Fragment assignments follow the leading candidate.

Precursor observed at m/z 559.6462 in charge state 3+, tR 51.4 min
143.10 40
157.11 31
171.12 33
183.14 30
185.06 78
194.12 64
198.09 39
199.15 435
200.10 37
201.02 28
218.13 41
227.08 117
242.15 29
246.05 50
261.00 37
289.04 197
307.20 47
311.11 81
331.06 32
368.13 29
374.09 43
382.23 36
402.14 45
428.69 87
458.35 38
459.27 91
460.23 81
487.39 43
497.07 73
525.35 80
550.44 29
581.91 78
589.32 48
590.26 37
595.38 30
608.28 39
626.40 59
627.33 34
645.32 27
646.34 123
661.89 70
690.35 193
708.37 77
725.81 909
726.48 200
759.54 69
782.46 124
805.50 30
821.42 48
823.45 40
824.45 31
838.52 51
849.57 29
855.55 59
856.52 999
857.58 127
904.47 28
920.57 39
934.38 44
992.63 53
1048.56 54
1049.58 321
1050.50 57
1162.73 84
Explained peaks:
y1 185.06
y4 589.32
y5 646.34
y6 759.54
y7 856.52
y7^2 428.69
y8 992.63
y9 1049.58
y9^2 525.35
y10 1162.73
y10^2 581.91
y11^2 661.89
y12^2 690.35
y13^2 725.81
y14^2 782.46
b2 227.08
b8 821.42
a2 199.15
y7 13C 857.58
y9 13C 1050.50
Candidate: LIAGC[+57.0215]IGK[+8.0142]PLGEQFR[+10.0083], firm, 99%
Formula: C62[13C]12H123N15[15N]6O20S
Calculated mass: 1675.9199 Da
Intensity explained: 65%
Cleavages seen: 12 of 14
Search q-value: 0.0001
From protein: Exportin-5 (XPO5, Q9HAV4)
Protein's organism: Homo sapiens
Measured neutral mass: 1675.917 Da
Stretches of unproven order: E12-F14

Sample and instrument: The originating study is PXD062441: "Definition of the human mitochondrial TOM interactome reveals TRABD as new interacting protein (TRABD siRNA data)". The sample was sourced from Homo sapiens. Sample conditions: strain: HEK293 Flp-In T-REx; material: whole cell lysate; medium: SILAC DMEM high glucose with 10% dialyzed FBS; time: 72 h after siRNA transfection; silac mix: TRABD siRNA versus non-targeting siRNA. Proteins were proteolysed with trypsin. Tandem mass spectra were obtained on Orbitrap Ascend by means of HCD fragmentation. Fragments were measured at unit resolution, so match them within 0.5 m/z.